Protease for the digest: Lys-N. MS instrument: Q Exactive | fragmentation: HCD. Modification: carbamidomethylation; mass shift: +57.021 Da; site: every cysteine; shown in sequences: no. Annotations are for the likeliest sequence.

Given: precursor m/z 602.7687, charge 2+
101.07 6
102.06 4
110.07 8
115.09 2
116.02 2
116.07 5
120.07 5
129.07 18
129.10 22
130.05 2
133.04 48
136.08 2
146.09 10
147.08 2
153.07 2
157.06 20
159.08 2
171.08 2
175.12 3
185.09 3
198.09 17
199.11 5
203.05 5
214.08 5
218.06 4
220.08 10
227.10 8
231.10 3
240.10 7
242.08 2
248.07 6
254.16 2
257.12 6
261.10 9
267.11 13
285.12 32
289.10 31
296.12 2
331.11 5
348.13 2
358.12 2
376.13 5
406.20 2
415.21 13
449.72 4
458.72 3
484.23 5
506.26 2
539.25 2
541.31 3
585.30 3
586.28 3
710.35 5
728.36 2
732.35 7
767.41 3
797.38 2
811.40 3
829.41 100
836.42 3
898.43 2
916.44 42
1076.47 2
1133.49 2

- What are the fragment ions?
  y1 +T: 120.07
y4 +RTE: 506.26
y6 +EP: 732.35
y7 +P: 829.41
y7^2: 415.21
y8 +S: 916.44
y8^2: 458.72
y9 +C: 1076.47
y10 +G: 1133.49
b2 +AG: 129.07
b3 +C: 289.10
b4 +S: 376.13
y1-H2O: 102.06
y2-H2O: 231.10
y5-H2O: 585.30
y5-NH3: 586.28
y7-H2O: 811.40
y7-H2O^2: 406.20
y8-H2O: 898.43
y8-H2O^2: 449.72
b4-H2O: 358.12
a2: 101.07
a3: 261.10
a4: 348.13
int. SP: 185.09
int. PE-CO: 199.11
int. GC: 218.06
int. CS-CO: 220.08
int. PE: 227.10
int. CS: 248.07
int. PR: 254.16
int. PEPRTE: 710.35
imm. C(cam): 133.04

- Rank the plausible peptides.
  AGCSPEPRTET
Probability: 99%
Next best: n/a

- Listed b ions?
  b2, b3 and b4.

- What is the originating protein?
  VWFC domain-containing protein (BOX15_Mlig025292g3, A0A267DTH6), residues 75 to 85.